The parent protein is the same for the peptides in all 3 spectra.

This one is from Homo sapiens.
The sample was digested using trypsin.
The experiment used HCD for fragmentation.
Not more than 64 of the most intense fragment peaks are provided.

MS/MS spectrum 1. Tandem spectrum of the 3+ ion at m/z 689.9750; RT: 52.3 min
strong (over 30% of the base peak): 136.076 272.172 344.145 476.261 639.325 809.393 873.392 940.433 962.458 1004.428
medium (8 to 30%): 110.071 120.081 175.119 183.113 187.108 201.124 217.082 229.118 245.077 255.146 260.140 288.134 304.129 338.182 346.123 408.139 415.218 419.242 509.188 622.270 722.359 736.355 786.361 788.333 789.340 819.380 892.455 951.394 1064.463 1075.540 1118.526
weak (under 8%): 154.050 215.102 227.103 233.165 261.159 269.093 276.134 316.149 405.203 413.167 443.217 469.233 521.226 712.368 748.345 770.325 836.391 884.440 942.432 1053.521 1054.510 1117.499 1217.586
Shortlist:
#1 LDDVTDEYLMSM[+15.9949]YGFPR [high, 99%]
Fragment ions:
- y1, 175.119
- y2, 272.172
- y3, 419.242
- y4, 476.261
- y5, 639.325
- y6, 786.361
- y7, 873.392
- y8, 1004.428
- b2, 229.118
- b3, 344.145
- b4, 443.217
- b7, 788.333
- b8, 951.394
- y2-17, 255.146
- y6-64, 722.359
- y7-64, 809.393
- y8-64, 940.433
- y9-64, 1053.521
- b7-18, 770.325
- a2, 201.124
- a3, 316.149
- a4, 415.218
- int. DV-28, 187.108
- int. DV, 215.102
- int. TD, 217.082
- int. DE, 245.077
- int. TDE, 346.123
- int. DEY, 408.139
- int. TDEY, 509.188
- int. DEYL, 521.226
- F immonium, 120.081
- Y immonium, 136.076

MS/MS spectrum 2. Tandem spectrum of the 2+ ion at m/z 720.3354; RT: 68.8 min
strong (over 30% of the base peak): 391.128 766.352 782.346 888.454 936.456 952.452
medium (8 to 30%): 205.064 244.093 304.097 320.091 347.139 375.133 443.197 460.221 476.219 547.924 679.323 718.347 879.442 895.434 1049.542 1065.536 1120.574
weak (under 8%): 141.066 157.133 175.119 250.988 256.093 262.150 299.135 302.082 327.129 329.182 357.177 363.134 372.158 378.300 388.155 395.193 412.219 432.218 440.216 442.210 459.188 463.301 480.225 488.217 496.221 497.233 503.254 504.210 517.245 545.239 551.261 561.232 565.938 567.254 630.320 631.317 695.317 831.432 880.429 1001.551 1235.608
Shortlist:
#1 M[+15.9949]GDAIGISQASMSR [high, 99%]
Fragment ions:
- y1, 175.119
- y2, 262.150
- y4, 480.225
- y5, 551.261
- y6, 679.323
- y7, 766.352
- y8, 879.442
- y8^2, 440.216
- y9, 936.456
- y10, 1049.542
- y11, 1120.574
- y12, 1235.608
- b2, 205.064
- b3, 320.091
- b4, 391.128
- b5, 504.210
- b6, 561.232
- y9-17^2, 460.221
- b2-64, 141.066
- b3-64, 256.093
- b3-18, 302.082
- b4-64, 327.129
- b6-64, 497.233
- a4, 363.134
- a5, 476.219
- int. GDA, 244.093
- int. ISQ, 329.182
- int. GDAI, 357.177

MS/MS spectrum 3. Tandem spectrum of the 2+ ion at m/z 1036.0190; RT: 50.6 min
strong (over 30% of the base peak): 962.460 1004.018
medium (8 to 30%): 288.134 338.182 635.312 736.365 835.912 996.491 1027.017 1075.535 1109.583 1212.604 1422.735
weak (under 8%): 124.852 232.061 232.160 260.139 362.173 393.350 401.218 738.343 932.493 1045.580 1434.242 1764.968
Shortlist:
#1 TWLM[+15.9949]TPLHIPETPAEYR [high, 99%]
Fragment ions:
- y2, 338.182
- y5, 635.312
- y6, 736.365
- y8, 962.460
- y9, 1075.535
- y10, 1212.604
- y12, 1422.735
- y14^2, 835.912
- b2, 288.134
- b3, 401.218
- b8, 996.491
- b9, 1109.583
- b8-64, 932.493
- b9-64, 1045.580
- a2, 260.139
- precursor-64^2, 1004.018
- precursor-18^2, 1027.017
- int. LM[+15.9949]T, 362.173

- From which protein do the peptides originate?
  Putative nuclease HARBI1 (HARBI1, Q96MB7).

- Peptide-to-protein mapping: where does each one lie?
  LDDVTDEYLMSMYGFPR (27-43), MGDAIGISQASMSR (89-102), TWLMTPLHIPETPAEYR (232-248).

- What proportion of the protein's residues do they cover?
  They account for 48 of the protein's 349 residues (14%).